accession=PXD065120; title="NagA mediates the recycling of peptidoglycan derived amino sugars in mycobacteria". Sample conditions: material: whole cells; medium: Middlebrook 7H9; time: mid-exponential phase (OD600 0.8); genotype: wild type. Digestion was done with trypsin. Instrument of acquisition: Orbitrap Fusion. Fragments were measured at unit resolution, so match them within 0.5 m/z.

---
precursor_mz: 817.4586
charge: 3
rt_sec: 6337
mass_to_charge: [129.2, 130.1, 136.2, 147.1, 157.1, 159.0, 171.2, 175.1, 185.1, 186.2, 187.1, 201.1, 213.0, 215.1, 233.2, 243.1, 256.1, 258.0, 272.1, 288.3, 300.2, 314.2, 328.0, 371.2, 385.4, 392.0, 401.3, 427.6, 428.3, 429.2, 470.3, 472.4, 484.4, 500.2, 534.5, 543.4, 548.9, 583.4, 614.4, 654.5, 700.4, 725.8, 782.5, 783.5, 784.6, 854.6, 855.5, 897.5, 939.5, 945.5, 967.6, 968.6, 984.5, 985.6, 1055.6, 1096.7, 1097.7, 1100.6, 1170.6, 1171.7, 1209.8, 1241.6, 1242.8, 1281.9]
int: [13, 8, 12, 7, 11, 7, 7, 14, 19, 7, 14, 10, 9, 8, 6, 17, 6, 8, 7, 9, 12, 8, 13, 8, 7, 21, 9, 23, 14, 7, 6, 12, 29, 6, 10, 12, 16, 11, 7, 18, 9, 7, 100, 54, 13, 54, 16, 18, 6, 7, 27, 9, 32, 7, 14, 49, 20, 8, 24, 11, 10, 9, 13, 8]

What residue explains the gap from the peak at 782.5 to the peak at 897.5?
A residue mass of 115.0, that of aspartate (D), matches the observed gap of 115.0.

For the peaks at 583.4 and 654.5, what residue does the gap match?
The gap equals 71.1 and corresponds to alanine (A), which has a residue mass of 71.0.

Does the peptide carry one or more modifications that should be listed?
No, none.

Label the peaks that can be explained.
y1	175.1
y2	288.3
y3	401.3
y3++	201.1
y4	472.4
y5	543.4
y5++	272.1
y6	614.4
y8	782.5
y9	897.5
y10	984.5
y11	1055.6
y12	1170.6
y13	1241.6
b2	258.0
b4	470.3
b5	583.4
b6	654.5
b6++	328.0
b8	854.6
b9	967.6
b9++	484.4
b10	1096.7
b10++	548.9
b11	1209.8
y1-H2O	157.1
b19-H2O++	945.5
a1	129.2
a9	939.5
b8 iso1	855.5
b9 iso1	968.6
y10 iso1	985.6
b10 iso1	1097.7
y12 iso1	1171.7

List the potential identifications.
RTVLLAEALELADASDPAAAALLR
Probability correct: 0.99
Next best: none

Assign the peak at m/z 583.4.
m/z 583.4 = b5; the first 5 residues (RTVLL), charge 1+.

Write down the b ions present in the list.
b2, b4, b5, b6, b8, b9, b10 and b11.

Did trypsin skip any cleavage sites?
1 altogether: after R1.